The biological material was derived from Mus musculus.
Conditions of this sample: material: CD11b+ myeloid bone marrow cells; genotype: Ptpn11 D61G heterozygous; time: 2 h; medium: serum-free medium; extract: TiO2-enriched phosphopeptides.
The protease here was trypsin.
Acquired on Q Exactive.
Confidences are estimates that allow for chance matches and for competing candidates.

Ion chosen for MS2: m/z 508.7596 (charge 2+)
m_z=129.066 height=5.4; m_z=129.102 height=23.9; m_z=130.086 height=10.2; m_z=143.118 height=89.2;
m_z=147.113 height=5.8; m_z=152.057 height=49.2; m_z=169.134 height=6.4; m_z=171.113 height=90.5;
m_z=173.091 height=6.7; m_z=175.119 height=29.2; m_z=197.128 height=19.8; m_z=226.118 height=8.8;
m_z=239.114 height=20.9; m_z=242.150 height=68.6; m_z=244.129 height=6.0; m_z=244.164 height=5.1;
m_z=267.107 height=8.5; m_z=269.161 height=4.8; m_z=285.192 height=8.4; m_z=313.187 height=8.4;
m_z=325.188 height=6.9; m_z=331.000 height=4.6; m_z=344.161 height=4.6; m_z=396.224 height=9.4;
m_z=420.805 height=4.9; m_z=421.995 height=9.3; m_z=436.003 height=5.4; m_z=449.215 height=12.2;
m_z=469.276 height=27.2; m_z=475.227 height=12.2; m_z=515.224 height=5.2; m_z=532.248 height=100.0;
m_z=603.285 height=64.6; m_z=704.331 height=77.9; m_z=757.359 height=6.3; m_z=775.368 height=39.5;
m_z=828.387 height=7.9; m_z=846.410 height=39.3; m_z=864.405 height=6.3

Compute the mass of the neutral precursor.
Applying (m/z − 1.00728) × 2 yields 1015.505 Da.

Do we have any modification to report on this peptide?
None.

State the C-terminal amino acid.
Residue: arginine (R).

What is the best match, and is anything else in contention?
GLAATAGGGGER, probability 99%

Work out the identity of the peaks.
internal AG at 129.066 | a2 at 143.118 | b2 at 171.113 | internal AT at 173.091 | y1 at 175.119 | internal AAT-18 at 226.118 | b3 at 242.150 | internal AAT at 244.129 | a4 at 285.192 | b4 at 313.187 | y3-17 at 344.161 | b5-18 at 396.224 | y5 at 475.227 | y6-17 at 515.224 | y6 at 532.248 | y7 at 603.285 | y8 at 704.331 | y9-18 at 757.359 | y9 at 775.368 | y10 at 846.410

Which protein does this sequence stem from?
Refilin-B (Rflnb, Q5SVD0), residues 41 to 52.